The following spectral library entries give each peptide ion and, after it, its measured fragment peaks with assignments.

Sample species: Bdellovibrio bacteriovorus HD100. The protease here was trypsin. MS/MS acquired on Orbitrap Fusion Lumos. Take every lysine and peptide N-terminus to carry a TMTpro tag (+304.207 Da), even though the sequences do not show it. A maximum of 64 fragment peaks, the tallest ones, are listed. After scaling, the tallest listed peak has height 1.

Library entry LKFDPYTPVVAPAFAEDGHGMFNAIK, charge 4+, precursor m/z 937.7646
556.851 : 1.000 = b4++
226.825 : 0.398
451.320 : 0.240 = y1+
737.432 : 0.193 = b7++
686.910 : 0.161 = b6++
955.475 : 0.154
728.428 : 0.142 = b7-H2O++
1084.615 : 0.137 = y7+
835.495 : 0.133 = b9++
2981.572 : 0.104 = b22-H2O+
556.350 : 0.101
954.983 : 0.097 = y15++
564.401 : 0.096 = y2+
896.554 : 0.089 = y5+
1138.597 : 0.086 = y19++ isotope
548.373 : 0.085
1112.694 : 0.083 = b4+
921.049 : 0.079
749.483 : 0.076 = y4+
635.442 : 0.072 = y3+
672.913 : 0.071
673.414 : 0.071
991.003 : 0.069
885.027 : 0.068 = b10++
957.580 : 0.065
956.579 : 0.060
499.339 : 0.058 = b3++
230.170 : 0.057
296.197 : 0.054 = PVV internal
1909.961 : 0.053 = y15+ isotope
425.804 : 0.052 = b2++
1040.534 : 0.050
723.437 : 0.049
1197.644 : 0.044
1319.179 : 0.044
1278.695 : 0.043 = y9+
367.233 : 0.043 = PVVA internal
362.170 : 0.042 = PYT internal
715.431 : 0.040
418.299 : 0.038 = b1+
1908.958 : 0.037 = y15+
1198.973 : 0.037
880.153 : 0.037
1328.639 : 0.037
785.964 : 0.037 = b8++
226.810 : 0.035
1138.089 : 0.034 = y19++
1196.990 : 0.034
1198.310 : 0.033
2176.853 : 0.032
305.216 : 0.031 = intact tag
631.267 : 0.031
1393.713 : 0.031 = y10+
2262.014 : 0.030
850.595 : 0.029 = b2+
388.287 : 0.028
387.202 : 0.028 = APAF internal
611.340 : 0.028 = y8++
1719.901 : 0.027
1027.591 : 0.027 = y6+
1346.557 : 0.026
1455.842 : 0.026 = b7-H2O+
1251.322 : 0.026
1394.757 : 0.025
Reliability: almost certain

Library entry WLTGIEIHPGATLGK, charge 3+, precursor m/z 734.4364
226.821 : 1.000
451.318 : 0.627 = y1+
323.224 : 0.312
1065.620 : 0.304
947.584 : 0.268 = y7+
305.214 : 0.264 = intact tag
1004.574 : 0.254 = b6+
508.339 : 0.250 = y2+
230.170 : 0.194
1310.704 : 0.179
418.298 : 0.172
1313.712 : 0.144
762.447 : 0.142 = b4+
713.424 : 0.136
629.362 : 0.132
691.422 : 0.130
533.314 : 0.125 = y13+++
1117.650 : 0.116 = b7+
1064.625 : 0.111
1309.716 : 0.107
1021.582 : 0.096
405.224 : 0.093 = IHPG internal
604.372 : 0.093 = b2+
550.388 : 0.088
1308.783 : 0.088
601.841 : 0.086
388.287 : 0.082
702.945 : 0.082
1307.789 : 0.080
685.905 : 0.079
601.344 : 0.079
621.424 : 0.078 = y3+
336.166 : 0.076
390.302 : 0.071
1147.624 : 0.070
474.295 : 0.069 = y7++
433.270 : 0.066
628.365 : 0.065
452.285 : 0.064
596.852 : 0.063
522.354 : 0.062
1490.494 : 0.061
927.539 : 0.060
233.180 : 0.059
477.029 : 0.059
517.368 : 0.059
1770.104 : 0.059
1023.126 : 0.058
651.382 : 0.058
543.830 : 0.058
590.300 : 0.057
977.567 : 0.057
372.723 : 0.056
1875.064 : 0.056
299.472 : 0.055
564.493 : 0.055
863.015 : 0.055
628.540 : 0.054
834.492 : 0.053
489.331 : 0.052
907.982 : 0.051
257.567 : 0.050
483.784 : 0.048
232.138 : 0.047
Reliability: almost certain

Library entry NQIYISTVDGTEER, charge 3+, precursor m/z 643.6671
547.315 : 1.000 = b2+
660.399 : 0.726 = b3+
591.272 : 0.501 = y5+
823.461 : 0.434 = b4+
993.446 : 0.410 = y9+
706.298 : 0.350 = y6+
136.075 : 0.334 = imm Y
805.366 : 0.181 = y7+
419.257 : 0.163 = b1+
436.283 : 0.151
1106.522 : 0.139 = y10+
906.414 : 0.138 = y8+
274.161 : 0.119
304.161 : 0.108 = y2+
330.703 : 0.105
1269.591 : 0.097 = y11+
632.405 : 0.095 = a3+
615.376 : 0.090
226.821 : 0.080
175.118 : 0.079 = y1+
957.424 : 0.078
519.320 : 0.077 = a2+
412.234 : 0.060
249.159 : 0.057 = IY-CO internal
546.312 : 0.051
659.396 : 0.044
975.436 : 0.043 = y9-H2O+
305.213 : 0.042 = intact tag
795.465 : 0.040 = a4+
936.547 : 0.040 = b5+
260.164 : 0.039
346.175 : 0.036 = YIS-H2O internal
287.134 : 0.029 = y2-NH3+
316.705 : 0.029
688.288 : 0.027 = y6-H2O+
573.262 : 0.026 = y5-H2O+
451.319 : 0.026
308.192 : 0.024
299.679 : 0.023
277.154 : 0.023 = IY internal
1070.510 : 0.023
822.460 : 0.022
689.273 : 0.022 = y6-NH3+
534.250 : 0.021 = y4+
574.247 : 0.021 = y5-NH3+
201.123 : 0.020 = IS internal
323.225 : 0.020
1005.566 : 0.020 = b6-H2O+
230.170 : 0.019
1233.567 : 0.019
886.029 : 0.018
364.187 : 0.017 = YIS internal
949.418 : 0.017
210.132 : 0.016
433.204 : 0.016 = y3+
376.251 : 0.015
1088.521 : 0.015 = y10-H2O+
884.021 : 0.015
406.297 : 0.015
612.386 : 0.014
885.521 : 0.014
435.282 : 0.013
1251.584 : 0.013 = y11-H2O+
418.254 : 0.013
Reliability: almost certain